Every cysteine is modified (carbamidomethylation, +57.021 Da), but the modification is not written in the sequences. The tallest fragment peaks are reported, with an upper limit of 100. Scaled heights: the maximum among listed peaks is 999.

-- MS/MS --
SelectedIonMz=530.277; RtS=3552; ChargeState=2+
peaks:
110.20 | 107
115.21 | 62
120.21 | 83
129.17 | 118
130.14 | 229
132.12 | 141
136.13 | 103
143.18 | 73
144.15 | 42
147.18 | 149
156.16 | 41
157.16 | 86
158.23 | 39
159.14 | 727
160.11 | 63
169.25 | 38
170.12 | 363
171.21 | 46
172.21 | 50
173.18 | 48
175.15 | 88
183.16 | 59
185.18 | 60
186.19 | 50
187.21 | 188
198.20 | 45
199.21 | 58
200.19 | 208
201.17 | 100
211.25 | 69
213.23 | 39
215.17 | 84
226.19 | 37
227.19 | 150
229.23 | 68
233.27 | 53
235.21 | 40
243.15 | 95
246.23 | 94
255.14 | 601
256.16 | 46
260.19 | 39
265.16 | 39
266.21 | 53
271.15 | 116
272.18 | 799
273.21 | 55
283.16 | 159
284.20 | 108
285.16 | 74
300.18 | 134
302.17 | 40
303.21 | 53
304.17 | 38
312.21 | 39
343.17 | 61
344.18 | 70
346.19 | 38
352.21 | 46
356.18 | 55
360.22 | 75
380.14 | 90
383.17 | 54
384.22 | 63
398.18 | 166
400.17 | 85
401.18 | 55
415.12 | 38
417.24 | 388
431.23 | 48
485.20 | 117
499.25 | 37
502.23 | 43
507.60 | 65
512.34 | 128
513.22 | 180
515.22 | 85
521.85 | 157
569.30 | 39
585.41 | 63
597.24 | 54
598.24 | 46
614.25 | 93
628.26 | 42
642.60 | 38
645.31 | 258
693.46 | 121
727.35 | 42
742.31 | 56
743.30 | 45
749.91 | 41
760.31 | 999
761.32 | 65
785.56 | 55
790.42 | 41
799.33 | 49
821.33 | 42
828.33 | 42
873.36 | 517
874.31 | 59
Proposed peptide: WLDDLGNVK [confident]
Modifications: none; Calculated monoisotopic mass: 1058.5397 Da; Intensity explained: 37%; Bonds covered: 7 of 8; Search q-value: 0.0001; From protein: Putative endodeoxyribonuclease (SPN3US_0206, G5DEU9); Taxon: Salmonella phage; Observed mass: 1058.539 Da; Order not fixed by the main ion series: D4-L5
Annotated peaks: 129.17 y1-H2O, 130.14 y1-NH3, 147.18 y1, 246.23 y2, 272.18 a2, 300.18 b2, 343.17 y3-NH3, 360.22 y3, 400.17 y4-NH3, 415.12 b3, 417.24 y4, 502.23 a4, 512.34 y5-H2O or b4-H2O, 645.31 y6, 742.31 y7-H2O, 760.31 y7, 761.32 y7 M+1, 873.36 y8, 874.31 y8 M+1

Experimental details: Sample: Salmonella phage SPN3US. Sample conditions: material: cells; medium: M9CA medium with glucose. The proteins had been digested by trypsin. MS instrument: Orbitrap Fusion Lumos. Fragments were measured at unit resolution, so match them within 0.5 m/z.